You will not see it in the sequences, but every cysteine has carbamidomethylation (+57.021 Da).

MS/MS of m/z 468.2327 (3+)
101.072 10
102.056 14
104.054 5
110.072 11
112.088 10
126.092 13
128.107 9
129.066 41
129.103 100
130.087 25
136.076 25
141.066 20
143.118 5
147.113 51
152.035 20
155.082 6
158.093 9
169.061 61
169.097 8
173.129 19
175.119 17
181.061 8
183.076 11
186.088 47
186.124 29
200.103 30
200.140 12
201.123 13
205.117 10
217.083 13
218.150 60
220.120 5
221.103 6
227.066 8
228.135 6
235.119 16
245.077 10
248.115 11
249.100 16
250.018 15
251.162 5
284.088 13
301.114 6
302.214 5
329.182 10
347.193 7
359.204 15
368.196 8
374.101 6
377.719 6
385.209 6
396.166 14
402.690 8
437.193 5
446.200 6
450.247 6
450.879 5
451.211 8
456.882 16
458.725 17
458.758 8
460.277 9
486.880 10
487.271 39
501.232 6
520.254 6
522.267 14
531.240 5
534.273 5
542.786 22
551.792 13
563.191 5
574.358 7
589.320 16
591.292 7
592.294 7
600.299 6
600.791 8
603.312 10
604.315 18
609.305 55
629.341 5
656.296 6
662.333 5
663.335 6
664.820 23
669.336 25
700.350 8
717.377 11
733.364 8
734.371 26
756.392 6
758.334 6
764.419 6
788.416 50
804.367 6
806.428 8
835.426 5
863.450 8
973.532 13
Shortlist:
1. GQDEGKAQELEAK (near certain)
Chemical formula: C57H95N17O24; Calculated monoisotopic mass: 1401.6736 Da; Precursor mass error: +1.9 ppm; Cleavages seen: 11 of 12; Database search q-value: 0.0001; Protein: Surfeit locus protein 6 (SURF6, O75683); Protein positions: 255-267; Precursor neutral mass: 1401.676 Da
Interpreted peaks: 101.07 [imm Q] | 102.06 [imm E] | 129.10 [y1-H2O+] | 130.09 [y1-NH3+] | 147.11 [y1+] | 158.09 [a2+] | 169.06 [b2-NH3+] | 186.09 [b2+] | 200.14 [y2-H2O+] | 201.12 [y2-NH3+] | 218.15 [y2+] | 284.09 [b3-NH3+] | 301.11 [b3+] | 329.18 [y3-H2O+] | 347.19 [y3+] | 368.20 [y10+++] | 450.25 [y8-NH3++] | 458.76 [y8++] | 460.28 [y4+] | 487.27 [y9++] | 542.79 [y10-H2O++] | 551.79 [y10++] | 589.32 [y5+] | 600.30 [y11-H2O++] | 600.79 [y11-NH3++] | 609.31 [y11++] | 664.82 [y12-NH3++] | 700.35 [y6-NH3+] | 717.38 [y6+] | 788.42 [y7+] | 973.53 [y9+]

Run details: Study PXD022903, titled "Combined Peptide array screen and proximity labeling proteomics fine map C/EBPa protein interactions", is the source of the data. Taxon: Homo sapiens. Recorded for this sample: strain: NB4; material: cells; genotype: BirA* ligase only (control); extract: neutravidin pulldown of biotinylated proteins; method: BioID, label-free DDA, Q Exactive HF-X. Digest: trypsin. How were the ions fragmented? By HCD.